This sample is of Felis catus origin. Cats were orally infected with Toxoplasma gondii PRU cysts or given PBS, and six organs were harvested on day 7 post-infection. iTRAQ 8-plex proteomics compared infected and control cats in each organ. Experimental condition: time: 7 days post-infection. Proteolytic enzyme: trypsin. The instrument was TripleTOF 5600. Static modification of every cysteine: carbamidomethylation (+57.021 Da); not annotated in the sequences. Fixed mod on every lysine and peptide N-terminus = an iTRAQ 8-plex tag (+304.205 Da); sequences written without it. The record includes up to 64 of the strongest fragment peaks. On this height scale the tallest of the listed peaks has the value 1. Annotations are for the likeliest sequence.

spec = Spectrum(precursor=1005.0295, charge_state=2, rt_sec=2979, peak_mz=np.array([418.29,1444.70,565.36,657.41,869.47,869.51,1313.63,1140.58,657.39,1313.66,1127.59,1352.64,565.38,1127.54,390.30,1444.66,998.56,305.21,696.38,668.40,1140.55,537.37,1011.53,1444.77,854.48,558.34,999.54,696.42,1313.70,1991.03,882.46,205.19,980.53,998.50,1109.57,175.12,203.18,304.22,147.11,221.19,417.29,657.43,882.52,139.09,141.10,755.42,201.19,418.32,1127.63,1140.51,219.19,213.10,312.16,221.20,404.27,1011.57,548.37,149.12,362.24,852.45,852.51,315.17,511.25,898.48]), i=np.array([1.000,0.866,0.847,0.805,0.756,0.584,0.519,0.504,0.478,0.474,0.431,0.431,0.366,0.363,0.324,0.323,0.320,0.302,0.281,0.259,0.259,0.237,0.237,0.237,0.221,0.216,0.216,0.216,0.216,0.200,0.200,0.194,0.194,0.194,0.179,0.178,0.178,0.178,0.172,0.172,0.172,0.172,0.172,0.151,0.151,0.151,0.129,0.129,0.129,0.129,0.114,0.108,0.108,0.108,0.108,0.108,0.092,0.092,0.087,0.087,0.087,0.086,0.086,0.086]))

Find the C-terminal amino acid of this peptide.
The residue is arginine (R).

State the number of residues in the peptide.
It contains 14 residues.

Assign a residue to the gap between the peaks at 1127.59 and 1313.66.
It works out to 186.07, which fits tryptophan (W) (residue mass 186.08).

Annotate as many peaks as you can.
{"175.12": "y1+", "312.16": "internal PDV", "390.30": "a1+", "418.29": "b1+", "537.37": "a2+", "558.34": "y5+", "565.36": "b2+", "657.41": "y6+", "668.40": "a3+", "696.42": "b3+", "755.42": "y7-NH3+", "852.45": "y8-NH3+", "869.51": "y8+", "980.53": "y9-H2O+", "1011.53": "b5+", "1109.57": "y10-H2O+", "1127.59": "y10+", "1140.58": "b6+", "1313.66": "y11+", "1352.64": "b8+", "1444.70": "y12+"}

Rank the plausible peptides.
LFMWEEPDVQAALR
Estimated confidence: 99%

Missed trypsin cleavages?
Missed cleavages: none.

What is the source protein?
CMP/dCMP-type deaminase domain-containing protein (APOBEC2, A0ABI7Z0D4), residues 154 to 167.